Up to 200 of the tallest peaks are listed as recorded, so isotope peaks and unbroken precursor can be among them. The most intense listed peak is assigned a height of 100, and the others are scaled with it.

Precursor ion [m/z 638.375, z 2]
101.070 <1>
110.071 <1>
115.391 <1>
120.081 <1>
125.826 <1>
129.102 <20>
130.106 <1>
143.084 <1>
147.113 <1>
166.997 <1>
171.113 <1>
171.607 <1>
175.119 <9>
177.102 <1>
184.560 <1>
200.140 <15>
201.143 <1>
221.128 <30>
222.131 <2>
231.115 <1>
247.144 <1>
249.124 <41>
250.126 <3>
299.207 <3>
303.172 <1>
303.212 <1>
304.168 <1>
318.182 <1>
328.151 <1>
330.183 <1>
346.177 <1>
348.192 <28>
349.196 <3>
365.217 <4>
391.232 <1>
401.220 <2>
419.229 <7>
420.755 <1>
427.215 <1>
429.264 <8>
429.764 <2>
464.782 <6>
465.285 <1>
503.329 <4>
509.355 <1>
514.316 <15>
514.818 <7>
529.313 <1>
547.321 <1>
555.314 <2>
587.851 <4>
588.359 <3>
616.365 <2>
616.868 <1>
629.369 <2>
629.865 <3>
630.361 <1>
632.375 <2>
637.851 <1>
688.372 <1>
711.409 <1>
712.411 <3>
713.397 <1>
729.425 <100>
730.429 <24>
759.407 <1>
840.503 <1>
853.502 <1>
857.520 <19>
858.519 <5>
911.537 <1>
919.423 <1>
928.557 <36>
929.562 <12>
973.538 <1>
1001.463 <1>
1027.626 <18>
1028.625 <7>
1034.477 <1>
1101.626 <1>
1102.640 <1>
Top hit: TFVAKPETVKR (0.99)
Monoisotopic mass: 1274.7347 Da | Cleavages seen: 9 of 10 | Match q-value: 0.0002 | From protein: Large ribosomal subunit protein uL13 (rplM, Q9KUF1) | Observed mass: 1274.735 Da | Order taken from the database: T8-V9
Peak identities:
120.081: F immonium
171.113: internal VA
175.119: y(1)
200.140: internal AK
201.143: internal AK 13C
221.128: a(2)
222.131: a(2) 13C
231.115: b(2)-H2O
247.144: internal FV
249.124: b(2)
250.126: b(2) 13C
299.207: internal VAK
303.212: y(2)
318.182: internal FVA
328.151: internal PET
330.183: b(3)-H2O
348.192: b(3)
349.196: b(3) 13C
365.217: y(6)++
391.232: a(4)
401.220: b(4)-H2O
419.229: b(4)
420.755: y(7)-NH3++
427.215: internal PETV
429.264: y(7)++
429.764: y(7)++ 13C
464.782: y(8)++
465.285: y(8)++ 13C
503.329: y(4)
514.316: y(9)++
514.818: y(9)++ 13C
529.313: b(5)-H2O
547.321: b(5)
555.314: internal PETVK
587.851: y(10)++
629.369: precursor-H2O++
629.865: precursor-NH3++
630.361: precursor-NH3++ 13C
632.375: y(5)
711.409: y(6)-H2O
729.425: y(6)
730.429: y(6) 13C
857.520: y(7)
858.519: y(7) 13C
911.537: y(8)-NH3
928.557: y(8)
929.562: y(8) 13C
973.538: b(9)
1027.626: y(9)
1028.625: y(9) 13C
1101.626: b(10)

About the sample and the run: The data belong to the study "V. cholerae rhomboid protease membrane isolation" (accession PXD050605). Organism of origin: Vibrio cholerae O1 biovar El Tor str. N16961. Conditions of this sample: strain: N16961; material: membrane fraction; fraction: gel band 10. The sample was digested using trypsin. Run on Orbitrap Fusion Lumos.